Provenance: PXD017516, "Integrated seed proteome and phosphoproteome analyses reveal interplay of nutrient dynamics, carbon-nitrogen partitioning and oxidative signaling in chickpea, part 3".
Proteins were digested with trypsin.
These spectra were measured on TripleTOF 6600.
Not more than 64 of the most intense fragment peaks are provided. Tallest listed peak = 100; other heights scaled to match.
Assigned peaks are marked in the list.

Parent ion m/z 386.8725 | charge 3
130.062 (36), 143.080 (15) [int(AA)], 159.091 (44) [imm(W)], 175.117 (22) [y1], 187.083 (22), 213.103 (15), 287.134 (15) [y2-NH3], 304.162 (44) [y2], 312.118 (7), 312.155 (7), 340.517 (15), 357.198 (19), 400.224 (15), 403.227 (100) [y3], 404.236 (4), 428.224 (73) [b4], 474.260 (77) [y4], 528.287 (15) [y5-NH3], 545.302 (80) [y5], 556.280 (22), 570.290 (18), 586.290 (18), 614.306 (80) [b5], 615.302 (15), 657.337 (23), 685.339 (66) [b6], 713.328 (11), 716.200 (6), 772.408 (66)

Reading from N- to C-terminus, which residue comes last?
R (arginine).

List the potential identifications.
RAEAWAAVER
Posterior probability: 0.99

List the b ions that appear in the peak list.
b4, b5 and b6.

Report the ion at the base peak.
It is y3 at m/z 403.227: the last 3 residues (VER), charge 1+.